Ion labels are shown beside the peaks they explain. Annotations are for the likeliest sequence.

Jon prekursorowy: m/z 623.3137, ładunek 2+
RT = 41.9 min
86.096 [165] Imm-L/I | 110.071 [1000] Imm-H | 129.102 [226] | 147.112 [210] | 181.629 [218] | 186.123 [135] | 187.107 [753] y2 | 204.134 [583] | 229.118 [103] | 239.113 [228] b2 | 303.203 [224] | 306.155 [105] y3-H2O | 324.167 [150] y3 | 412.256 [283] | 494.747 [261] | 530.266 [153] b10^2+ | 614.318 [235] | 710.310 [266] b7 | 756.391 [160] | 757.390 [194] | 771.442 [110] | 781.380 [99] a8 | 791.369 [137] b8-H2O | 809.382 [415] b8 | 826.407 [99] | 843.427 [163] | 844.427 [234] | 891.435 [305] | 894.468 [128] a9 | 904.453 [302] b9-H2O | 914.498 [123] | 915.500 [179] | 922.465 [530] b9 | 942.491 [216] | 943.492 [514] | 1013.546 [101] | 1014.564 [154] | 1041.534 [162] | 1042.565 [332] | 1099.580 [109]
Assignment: HTDDAGLVLHPA (prob. 90%)
Modified residues: none
Monoisotopic mass: 1244.6149 Da
Mass error: -1.7 ppm
Intensity explained: 44%
Bond coverage: 5 of 11
Precursor neutral mass: 1244.613 Da
Order not fixed by the main ion series: H1-T2, D3-L7, P11-A12

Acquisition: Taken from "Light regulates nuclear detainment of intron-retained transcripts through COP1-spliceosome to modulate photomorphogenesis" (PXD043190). Taxon: Arabidopsis thaliana. Immunoprecipitation of tagged DCS proteins, on-bead Lys-C/trypsin digestion, StageTip cleanup; Easy-nLC 1200 with a 35 cm C18 column, 75 min gradient; Orbitrap Eclipse DDA with HCD fragmentation and ion-trap MS2. Sample conditions: genotype: DCS3 overexpression (HA tag); treatment: immunoprecipitation bait DCS3 (HA tag). Peptides were generated by digestion with trypsin. Peptides were fragmented with HCD.